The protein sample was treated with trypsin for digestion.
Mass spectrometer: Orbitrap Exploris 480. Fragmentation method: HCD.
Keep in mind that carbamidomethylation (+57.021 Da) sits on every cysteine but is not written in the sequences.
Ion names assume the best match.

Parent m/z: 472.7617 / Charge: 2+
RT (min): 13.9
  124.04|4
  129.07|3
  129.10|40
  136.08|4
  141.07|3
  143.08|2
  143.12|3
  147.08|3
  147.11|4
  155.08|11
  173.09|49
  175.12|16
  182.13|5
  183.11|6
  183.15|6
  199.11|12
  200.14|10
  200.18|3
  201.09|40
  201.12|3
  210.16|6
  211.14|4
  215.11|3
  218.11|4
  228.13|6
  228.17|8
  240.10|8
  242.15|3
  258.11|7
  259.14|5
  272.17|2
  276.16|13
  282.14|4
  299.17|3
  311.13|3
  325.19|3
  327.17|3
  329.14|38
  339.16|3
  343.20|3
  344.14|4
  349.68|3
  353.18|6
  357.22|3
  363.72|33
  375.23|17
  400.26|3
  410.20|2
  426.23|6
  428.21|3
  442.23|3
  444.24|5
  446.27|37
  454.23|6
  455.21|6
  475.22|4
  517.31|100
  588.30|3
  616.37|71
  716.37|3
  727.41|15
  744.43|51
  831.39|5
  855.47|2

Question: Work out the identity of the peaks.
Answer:
175.12 → y1 +R
276.16 → y2 +T
375.23 → y3 +V
446.27 → y4 +A
517.31 → y5 +A
616.37 → y6 +V
744.43 → y7 +Q
201.09 → b2 +AE
329.14 → b3 +Q
428.21 → b4 +V
259.14 → y2-NH3
727.41 → y7-NH3
363.72 → y7-H2O 2+
311.13 → b3-H2O
410.20 → b4-H2O
173.09 → a2
143.08 → internal AA
183.11 → internal VT-H2O
200.14 → internal QV-CO
201.12 → internal VT
228.13 → internal QV
240.10 → internal EQ-H2O
242.15 → internal VAA
258.11 → internal EQ
299.17 → internal QVA

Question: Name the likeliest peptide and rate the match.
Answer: AEQVAAVTR - 99%

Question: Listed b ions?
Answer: b2, b3 and b4.

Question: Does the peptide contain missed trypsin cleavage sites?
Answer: Zero missed sites.